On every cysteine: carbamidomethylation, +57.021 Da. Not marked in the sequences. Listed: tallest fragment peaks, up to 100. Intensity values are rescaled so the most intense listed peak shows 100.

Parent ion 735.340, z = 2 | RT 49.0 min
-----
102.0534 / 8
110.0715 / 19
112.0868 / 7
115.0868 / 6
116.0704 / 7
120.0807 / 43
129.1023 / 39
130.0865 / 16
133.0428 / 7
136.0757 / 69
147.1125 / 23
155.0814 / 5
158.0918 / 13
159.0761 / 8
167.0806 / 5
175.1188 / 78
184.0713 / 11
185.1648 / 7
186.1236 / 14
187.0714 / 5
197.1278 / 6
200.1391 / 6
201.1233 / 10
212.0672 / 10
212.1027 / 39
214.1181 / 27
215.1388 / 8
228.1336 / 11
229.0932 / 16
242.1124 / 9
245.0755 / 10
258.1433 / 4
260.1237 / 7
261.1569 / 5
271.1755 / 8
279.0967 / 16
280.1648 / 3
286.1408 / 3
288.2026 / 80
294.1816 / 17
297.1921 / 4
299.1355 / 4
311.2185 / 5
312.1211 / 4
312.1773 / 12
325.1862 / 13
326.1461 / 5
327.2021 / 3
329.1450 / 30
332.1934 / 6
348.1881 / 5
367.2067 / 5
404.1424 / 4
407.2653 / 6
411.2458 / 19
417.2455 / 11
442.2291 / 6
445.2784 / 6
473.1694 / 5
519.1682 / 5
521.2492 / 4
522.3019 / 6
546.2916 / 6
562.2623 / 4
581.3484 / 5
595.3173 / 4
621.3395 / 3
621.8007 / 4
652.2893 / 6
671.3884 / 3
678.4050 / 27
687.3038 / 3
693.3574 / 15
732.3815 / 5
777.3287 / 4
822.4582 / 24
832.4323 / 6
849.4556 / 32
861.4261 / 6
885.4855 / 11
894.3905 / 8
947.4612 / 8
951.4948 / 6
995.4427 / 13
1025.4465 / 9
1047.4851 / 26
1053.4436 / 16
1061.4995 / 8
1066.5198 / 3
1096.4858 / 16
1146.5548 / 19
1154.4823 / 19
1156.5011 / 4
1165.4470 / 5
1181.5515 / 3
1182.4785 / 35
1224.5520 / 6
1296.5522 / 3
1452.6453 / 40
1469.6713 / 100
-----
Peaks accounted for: 175.1188: y1; 288.2026: y2; 417.2455: y3; 546.2916: y4; 693.3574: y5; 849.4556: y6; 229.0932: b2; 777.3287: b6; 1053.4436: b8; 1182.4785: b9; 158.0918: y1-NH3; 271.1755: y2-NH3; 832.4323: y6-NH3; 947.4612: y7-NH3; 1061.4995: y8-NH3; 212.0672: b2-NH3; 1165.4470: b9-NH3; 1025.4465: a8; 1154.4823: a9; 1469.6713: prec; 562.2623: int RFEE; 102.0534: immonium E; 112.0868: immonium R-NH3; 120.0807: immonium F; 136.0757: immonium Y
Peptide call: NNYNDRFEEIR
Chance of being right: 90%
Molecular formula: C62H92N20O22; Matched intensity: 45%; Cleavages seen: 7 of 10; Neutral mass: 1468.665 Da

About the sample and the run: The sample derives from Schistosoma mansoni. Recorded for this sample: material: male head; time: adult, 45 days after mouse infection; sex: male. Digestion of the proteins employed trypsin.